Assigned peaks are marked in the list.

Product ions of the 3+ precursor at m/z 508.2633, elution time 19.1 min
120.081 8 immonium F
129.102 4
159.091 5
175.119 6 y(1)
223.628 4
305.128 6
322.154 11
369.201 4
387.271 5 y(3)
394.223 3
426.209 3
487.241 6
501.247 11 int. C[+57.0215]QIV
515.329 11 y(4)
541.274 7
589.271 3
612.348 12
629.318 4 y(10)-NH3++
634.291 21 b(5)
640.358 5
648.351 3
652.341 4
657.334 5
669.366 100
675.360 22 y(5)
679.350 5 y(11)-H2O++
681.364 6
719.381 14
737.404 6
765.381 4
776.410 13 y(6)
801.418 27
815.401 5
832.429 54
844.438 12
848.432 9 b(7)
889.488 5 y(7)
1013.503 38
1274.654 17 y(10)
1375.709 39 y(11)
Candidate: FTNRDITC[+57.0215]QIVR
Estimated confidence: 99%
Modified residues: carbamidomethylation on C8 | Bond coverage: 8 of 11 | Protein match: Large ribosomal subunit protein uL18 C-terminal eukaryotes domain-containing protein (CHLRE_14g621450v5, A8HP55) | Residues: 55-66 | Protein's organism: Chlamydomonas reinhardtii | Stretches of unproven order: N3-D5, I10-V11

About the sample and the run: The sample is from Chlamydomonas reinhardtii. Sample conditions: material: cells, membrane-enriched pellet; treatment: control (UV-B blocked); time: 16 h; medium: High Salt Medium. The protease used was trypsin. Data acquired on Q Exactive HF.